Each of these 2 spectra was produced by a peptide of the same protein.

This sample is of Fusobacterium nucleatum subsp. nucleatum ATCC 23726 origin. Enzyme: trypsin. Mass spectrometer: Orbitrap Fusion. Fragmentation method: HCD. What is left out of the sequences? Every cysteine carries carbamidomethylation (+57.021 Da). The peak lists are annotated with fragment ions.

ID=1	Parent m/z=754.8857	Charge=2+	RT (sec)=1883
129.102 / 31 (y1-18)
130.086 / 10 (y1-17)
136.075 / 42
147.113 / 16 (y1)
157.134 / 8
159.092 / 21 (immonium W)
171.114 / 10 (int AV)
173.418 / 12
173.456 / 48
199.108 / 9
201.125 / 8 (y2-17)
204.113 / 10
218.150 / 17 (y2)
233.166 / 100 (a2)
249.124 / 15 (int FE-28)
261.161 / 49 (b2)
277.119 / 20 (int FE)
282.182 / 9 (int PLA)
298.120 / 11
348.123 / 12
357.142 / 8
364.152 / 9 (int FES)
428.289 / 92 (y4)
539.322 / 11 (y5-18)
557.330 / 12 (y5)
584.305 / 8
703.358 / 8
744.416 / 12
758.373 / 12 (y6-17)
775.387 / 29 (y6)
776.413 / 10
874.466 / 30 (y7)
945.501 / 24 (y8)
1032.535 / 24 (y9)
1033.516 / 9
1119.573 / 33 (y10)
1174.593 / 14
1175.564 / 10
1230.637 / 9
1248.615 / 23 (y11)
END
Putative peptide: LFESSAVW(+31.99)EPLAK (prob. 0.90)

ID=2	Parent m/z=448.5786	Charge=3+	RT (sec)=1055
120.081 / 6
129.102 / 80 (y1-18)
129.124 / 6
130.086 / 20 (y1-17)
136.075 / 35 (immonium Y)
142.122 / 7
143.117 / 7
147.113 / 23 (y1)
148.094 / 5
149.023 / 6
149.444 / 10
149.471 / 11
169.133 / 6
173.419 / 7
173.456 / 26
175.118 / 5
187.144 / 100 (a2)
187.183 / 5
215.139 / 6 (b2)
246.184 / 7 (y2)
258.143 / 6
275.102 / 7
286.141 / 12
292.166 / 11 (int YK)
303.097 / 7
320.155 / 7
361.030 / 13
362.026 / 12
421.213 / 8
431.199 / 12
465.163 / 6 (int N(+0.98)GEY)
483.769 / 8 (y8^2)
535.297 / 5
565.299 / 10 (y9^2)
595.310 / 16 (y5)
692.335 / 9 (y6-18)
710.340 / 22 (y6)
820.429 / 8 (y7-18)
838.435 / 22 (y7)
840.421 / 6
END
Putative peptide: TIYKKN(+0.98)GEYVK (prob. 0.99)

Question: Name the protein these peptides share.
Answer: Efflux transporter, RND family, MFP subunit (HMPREF0397_1743, D5REV8).

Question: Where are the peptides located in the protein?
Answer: LFESSAVWEPLAK (59-71), TIYKKNGEYVK (84-94).

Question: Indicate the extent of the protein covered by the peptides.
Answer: 24 out of 370 residues (6%).